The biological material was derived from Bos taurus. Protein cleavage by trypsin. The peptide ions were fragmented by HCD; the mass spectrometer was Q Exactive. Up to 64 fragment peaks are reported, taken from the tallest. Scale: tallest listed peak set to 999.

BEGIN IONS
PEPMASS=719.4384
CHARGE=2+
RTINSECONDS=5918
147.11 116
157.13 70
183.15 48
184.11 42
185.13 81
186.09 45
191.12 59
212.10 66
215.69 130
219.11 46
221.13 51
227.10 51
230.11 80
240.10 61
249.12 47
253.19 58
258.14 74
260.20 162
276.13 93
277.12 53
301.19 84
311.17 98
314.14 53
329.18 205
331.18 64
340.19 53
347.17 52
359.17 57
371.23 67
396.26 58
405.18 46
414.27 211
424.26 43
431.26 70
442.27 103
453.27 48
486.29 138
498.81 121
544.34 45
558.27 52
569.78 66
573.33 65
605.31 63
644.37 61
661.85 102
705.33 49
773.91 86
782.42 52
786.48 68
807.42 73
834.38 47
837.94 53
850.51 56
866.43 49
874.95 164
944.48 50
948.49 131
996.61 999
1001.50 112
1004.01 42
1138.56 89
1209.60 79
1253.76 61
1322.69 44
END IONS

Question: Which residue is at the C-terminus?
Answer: Residue: lysine (K).

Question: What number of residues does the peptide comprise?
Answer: The peptide is 14 residues long.

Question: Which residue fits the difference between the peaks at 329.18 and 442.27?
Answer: The interval measures 113.09 and matches leucine or isoleucine (L/I), residue mass 113.08.

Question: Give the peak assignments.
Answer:
147.11 y1 +K
260.20 y2 +I
431.26 y4 +GN
544.34 y5 +L
786.48 y7 +EL
996.61 y9 +PI
498.81 y9++
185.13 b2 +LA
329.18 b4 +SG
442.27 b5 +I
311.17 b4-H2O
424.26 b5-H2O
157.13 a2
301.19 a4
414.27 a5
258.14 int. SGI
340.19 int. PIE
453.27 int. IPIE

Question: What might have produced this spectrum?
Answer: LASGIPIELLGNIK (0.99)
Probable second peptide in the scan: AGTFQAFEQFGQQLLAHGHYASPEIK (4+), giving b3 230.11, y4 486.29, y5 573.33, y7 807.42, y8 944.48, y9 1001.50, y10 1138.56, y11 1209.60, y12 1322.69